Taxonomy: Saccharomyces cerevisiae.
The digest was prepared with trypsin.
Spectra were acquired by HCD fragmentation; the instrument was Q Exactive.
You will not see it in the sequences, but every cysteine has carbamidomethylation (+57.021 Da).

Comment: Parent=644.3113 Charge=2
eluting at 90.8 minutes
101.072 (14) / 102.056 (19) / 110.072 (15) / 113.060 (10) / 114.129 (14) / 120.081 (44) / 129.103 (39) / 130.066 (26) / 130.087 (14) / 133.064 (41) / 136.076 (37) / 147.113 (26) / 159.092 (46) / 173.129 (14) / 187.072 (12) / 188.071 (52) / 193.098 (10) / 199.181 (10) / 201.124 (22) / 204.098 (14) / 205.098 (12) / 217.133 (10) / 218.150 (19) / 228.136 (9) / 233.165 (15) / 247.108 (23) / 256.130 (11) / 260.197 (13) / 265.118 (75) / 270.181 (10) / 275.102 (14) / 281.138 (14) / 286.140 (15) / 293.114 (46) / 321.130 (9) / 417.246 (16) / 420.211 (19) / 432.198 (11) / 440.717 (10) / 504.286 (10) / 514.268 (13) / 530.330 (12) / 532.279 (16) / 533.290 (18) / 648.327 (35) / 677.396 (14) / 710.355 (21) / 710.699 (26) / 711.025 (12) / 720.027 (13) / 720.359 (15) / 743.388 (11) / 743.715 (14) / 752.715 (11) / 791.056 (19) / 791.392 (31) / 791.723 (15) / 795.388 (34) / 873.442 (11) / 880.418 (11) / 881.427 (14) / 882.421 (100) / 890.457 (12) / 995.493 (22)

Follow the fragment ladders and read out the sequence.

Precursor (2+) at m/z 644.3113: neutral mass 1286.608 Da.

y ladder from the C-terminus, baseline water + proton = 19.018:
y1 147.113: +128.095 = K
y2 218.150: +71.037 = A
y4 420.211: +202.061 = a gap that may be A + M, or D + S (this step gives no order)
y5 533.290: +113.079 = L/I
y6 648.327: +115.037 = D
y7 795.388: +147.061 = F
y8 882.421: +87.033 = S
y9 995.493: +113.072 = L/I
Last y ion to MH+: 292.12 = a gap that may be E + Y (this step gives no order)

These singly charged ions give only part of the sequence: <292.12>LSFDL<202.061>AK. Mass does not tell L from I, so L stands for either.

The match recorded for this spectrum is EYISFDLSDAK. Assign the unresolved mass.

EY weighs 292.106, for the gap of 292.12.
SD weighs 202.059, for the gap of 202.061.
Its calculated mass is 1286.603 Da, and the precursor gives 1286.608.

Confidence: 99%
Marked peaks: 147.113 y1; 218.150 y2; 420.211 y4; 533.290 y5; 648.327 y6; 795.388 y7; 882.421 y8; 995.493 y9; 293.114 b2; 129.103 y1-H2O; 130.087 y1-NH3; 201.124 y2-NH3; 275.102 b2-H2O; 102.056 a1; 265.118 a2; 187.072 internal-DA; 120.081 immonium F; 136.076 immonium Y